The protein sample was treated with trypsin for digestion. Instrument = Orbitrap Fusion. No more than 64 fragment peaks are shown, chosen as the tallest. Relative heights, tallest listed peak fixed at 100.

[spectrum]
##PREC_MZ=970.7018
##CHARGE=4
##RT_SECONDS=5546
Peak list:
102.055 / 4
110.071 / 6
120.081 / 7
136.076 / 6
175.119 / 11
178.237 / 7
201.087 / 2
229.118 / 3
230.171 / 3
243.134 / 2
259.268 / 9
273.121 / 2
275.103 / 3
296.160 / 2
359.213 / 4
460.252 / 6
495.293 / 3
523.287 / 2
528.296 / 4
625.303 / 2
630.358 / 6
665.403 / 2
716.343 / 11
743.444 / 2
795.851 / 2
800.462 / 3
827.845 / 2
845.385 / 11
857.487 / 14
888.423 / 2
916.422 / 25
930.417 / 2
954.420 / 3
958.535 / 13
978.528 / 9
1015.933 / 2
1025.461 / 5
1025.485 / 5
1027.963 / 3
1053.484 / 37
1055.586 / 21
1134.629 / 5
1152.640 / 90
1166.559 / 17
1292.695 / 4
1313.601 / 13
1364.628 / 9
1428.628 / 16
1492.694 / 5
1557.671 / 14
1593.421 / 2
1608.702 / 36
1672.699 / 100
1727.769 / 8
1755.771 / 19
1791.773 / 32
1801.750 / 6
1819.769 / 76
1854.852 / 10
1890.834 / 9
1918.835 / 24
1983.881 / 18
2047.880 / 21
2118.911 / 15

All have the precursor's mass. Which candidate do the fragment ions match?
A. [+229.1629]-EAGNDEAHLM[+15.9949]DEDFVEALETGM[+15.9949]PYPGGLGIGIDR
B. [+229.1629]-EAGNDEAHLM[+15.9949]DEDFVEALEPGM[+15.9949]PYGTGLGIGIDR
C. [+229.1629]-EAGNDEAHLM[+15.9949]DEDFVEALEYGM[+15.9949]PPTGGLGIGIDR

C

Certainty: high
Assigned peaks:
- 1672.699: b13
- 1152.640: y12
- 1819.769: b14
- 1053.484: b8
- 1608.702: b13-CH4SO
- 1791.773: a14
- 916.422: b7
- 1918.835: b15
- 1055.586: y11
- 2047.880: b16
- 1755.771: b14-CH4SO
- 1983.881: b16-CH4SO
- 1166.559: b9
- 1428.628: b11
- 2118.911: b17
- 1557.671: b12
- 857.487: y9
- 1313.601: b10
- 958.535: y10
- 845.385: b6
- 716.343: b5
- 175.119: y1
- 1890.834: a15
- 1364.628: b11-CH4SO
- 120.081: Imm-F
- 110.071: Imm-H
- 630.358: y6
- 460.252: y4
- 1801.750: b14-H2O
- 136.076: Imm-Y
- 1134.629: y12-H2O
- 1025.485: a8
- 1292.695: y14-CH4SO
- 359.213: b1
- 528.296: y11^2
- 102.055: Imm-E
- 229.118: int(VE)
- 800.462: y8
- 230.171: whole tag
- 743.444: y7
- 827.845: b13-H2O^2
- 243.134: int(LE)
- 888.423: a7
- 201.087: int(EA)
- 1015.933: b16-NH3^2
- 296.160: int(PPT)
- 523.287: int(PPTGGL)
- 273.121: y2-NH3